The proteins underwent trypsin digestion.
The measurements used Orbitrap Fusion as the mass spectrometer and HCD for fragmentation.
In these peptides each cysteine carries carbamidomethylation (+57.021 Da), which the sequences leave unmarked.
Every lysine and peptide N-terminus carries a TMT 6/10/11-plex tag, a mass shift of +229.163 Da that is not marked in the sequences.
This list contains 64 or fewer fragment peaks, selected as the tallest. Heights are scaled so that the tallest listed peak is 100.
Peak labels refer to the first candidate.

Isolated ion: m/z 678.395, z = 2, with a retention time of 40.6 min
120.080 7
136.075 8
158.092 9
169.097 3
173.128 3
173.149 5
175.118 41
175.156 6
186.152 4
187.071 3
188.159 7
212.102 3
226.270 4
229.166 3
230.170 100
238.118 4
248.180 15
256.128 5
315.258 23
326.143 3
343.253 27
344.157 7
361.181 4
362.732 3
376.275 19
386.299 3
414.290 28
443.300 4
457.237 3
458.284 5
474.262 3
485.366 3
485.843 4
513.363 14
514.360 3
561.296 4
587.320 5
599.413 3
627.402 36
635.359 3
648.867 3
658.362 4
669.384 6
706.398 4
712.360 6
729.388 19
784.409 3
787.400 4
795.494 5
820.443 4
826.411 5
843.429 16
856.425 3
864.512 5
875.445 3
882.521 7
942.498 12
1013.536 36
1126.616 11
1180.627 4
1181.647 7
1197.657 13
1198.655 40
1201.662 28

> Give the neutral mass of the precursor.
1354.775 Da, which is the difference m/z − 1.00728 multiplied by 2.

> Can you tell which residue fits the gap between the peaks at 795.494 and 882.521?
A gap of 87.027 fits serine (S), residue mass 87.032.

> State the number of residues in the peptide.
It has 11 residues.

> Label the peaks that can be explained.
230.170 → intact tag
175.118 → y1
627.402 → b4
1013.536 → y10
414.290 → b2
343.253 → b1
315.258 → a1
729.388 → y7
843.429 → y8
513.363 → b3
942.498 → y9
158.092 → y1-NH3
882.521 → b7
344.157 → y3-NH3
712.360 → y7-NH3
669.384 → parent-H2O^2
795.494 → b6
864.512 → b7-H2O
256.128 → internal PAS
238.118 → internal PAS-H2O
561.296 → y5
361.181 → y3
386.299 → a2
212.102 → internal NP
187.071 → internal GE
457.237 → y4-NH3
474.262 → y4
169.097 → internal PA
485.366 → a3

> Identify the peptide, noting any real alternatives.
IAVNPASLGER (99%)

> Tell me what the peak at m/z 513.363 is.
m/z 513.363, ion b3, the first 3 residues (IAV), charge 1+.

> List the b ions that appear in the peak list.
b1, b2, b3, b4, b6 and b7.